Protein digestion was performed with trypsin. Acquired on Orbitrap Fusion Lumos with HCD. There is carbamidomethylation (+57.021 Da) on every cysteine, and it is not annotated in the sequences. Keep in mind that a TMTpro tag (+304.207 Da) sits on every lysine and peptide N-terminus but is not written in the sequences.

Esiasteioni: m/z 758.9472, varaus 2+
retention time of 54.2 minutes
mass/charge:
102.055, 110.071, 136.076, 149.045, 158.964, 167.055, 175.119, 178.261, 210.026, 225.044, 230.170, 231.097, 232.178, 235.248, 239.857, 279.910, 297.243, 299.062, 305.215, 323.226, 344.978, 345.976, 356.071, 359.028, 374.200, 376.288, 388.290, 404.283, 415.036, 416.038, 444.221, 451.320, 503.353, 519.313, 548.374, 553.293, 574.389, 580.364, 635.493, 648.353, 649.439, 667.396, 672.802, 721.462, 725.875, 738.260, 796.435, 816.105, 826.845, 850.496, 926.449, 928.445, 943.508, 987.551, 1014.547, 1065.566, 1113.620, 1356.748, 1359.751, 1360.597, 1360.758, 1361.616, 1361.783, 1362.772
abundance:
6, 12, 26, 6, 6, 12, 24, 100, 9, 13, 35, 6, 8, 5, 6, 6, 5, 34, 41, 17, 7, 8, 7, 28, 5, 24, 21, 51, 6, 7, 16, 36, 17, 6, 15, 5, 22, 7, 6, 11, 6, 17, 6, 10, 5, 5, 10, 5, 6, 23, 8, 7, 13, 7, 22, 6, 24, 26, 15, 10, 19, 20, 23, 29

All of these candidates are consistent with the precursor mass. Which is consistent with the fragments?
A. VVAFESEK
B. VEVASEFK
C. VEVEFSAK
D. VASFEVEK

A

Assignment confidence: confident
Interpreted peaks: y(1) +K (451.320); y(2) +E (580.364); y(3) +S (667.396); y(4) +E (796.435); y(5) +F (943.508); y(6) +A (1014.547); y(7) +V (1113.620); b(1) +V (404.283); b(2) +V (503.353); b(3) +A (574.389); b(4) +F (721.462); b(5) +E (850.496); a(1) (376.288); Imm-E (102.055); whole tag (305.215)